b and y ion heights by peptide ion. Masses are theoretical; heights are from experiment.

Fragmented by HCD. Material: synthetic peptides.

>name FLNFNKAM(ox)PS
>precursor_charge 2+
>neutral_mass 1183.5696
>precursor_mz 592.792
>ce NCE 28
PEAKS
203.103 (999) (y2)
261.160 (286) (b2)
350.138 (54) (y3)
375.203 (129) (b3)
405.694 (7) (y7 2+)
418.227 (5) (b7 2+)
421.175 (9) (y4)
462.716 (11) (y8 2+)
491.744 (15) (b8 2+)
519.258 (15) (y9 2+)
522.271 (17) (b4)
549.270 (47) (y5)
636.314 (13) (b5)
663.313 (145) (y6)
764.409 (15) (b6)
810.381 (157) (y7)
835.446 (91) (b7)
924.424 (368) (y8)
982.482 (207) (b8)
1037.508 (25) (y9)
END

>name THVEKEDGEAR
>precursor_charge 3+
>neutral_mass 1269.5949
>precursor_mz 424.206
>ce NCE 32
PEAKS
175.119 (145) (y1)
239.114 (999) (b2)
246.156 (690) (y2)
338.182 (150) (b3)
402.696 (295) (y7 2+)
432.220 (876) (y4)
467.217 (134) (y8 2+)
467.225 (134) (b4)
516.751 (280) (y9 2+)
547.247 (748) (y5)
595.320 (92) (b5)
676.290 (580) (y6)
804.385 (107) (y7)
933.427 (117) (y8)
END

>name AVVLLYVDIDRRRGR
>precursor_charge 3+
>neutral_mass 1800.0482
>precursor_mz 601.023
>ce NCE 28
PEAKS
171.113 (579) (b2)
175.119 (999) (y1)
232.140 (157) (y2)
270.181 (489) (b3)
350.726 (385) (y5 2+)
383.265 (186) (b4)
464.781 (261) (y7 2+)
653.360 (988) (y10 2+)
709.902 (382) (y11 2+)
766.444 (435) (y12 2+)
815.979 (497) (y13 2+)
END

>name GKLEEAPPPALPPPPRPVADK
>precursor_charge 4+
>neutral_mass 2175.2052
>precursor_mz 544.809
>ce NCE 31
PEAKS
147.113 (67) (y1)
186.124 (25) (b2)
314.669 (14) (b6 2+)
326.191 (22) (y9 3+)
358.542 (155) (y10 3+)
363.195 (226) (b7 2+)
411.721 (118) (b8 2+)
432.245 (24) (y4)
440.256 (140) (y8 2+)
452.266 (36) (y13 3+)
460.248 (61) (b9 2+)
484.617 (112) (y14 3+)
488.782 (302) (y9 2+)
495.766 (27) (b10 2+)
516.968 (117) (y15 3+)
529.298 (30) (y5)
537.309 (999) (y10 2+)
557.293 (28) (b5)
593.851 (55) (y11 2+)
628.330 (387) (b6)
677.896 (171) (y13 2+)
725.383 (154) (b7)
726.422 (157) (y14 2+)
782.452 (28) (y7)
822.436 (26) (b8)
879.505 (105) (y8)
976.557 (110) (y9)
990.525 (122) (b10)
1073.610 (104) (y10)
1103.609 (32) (b11)
END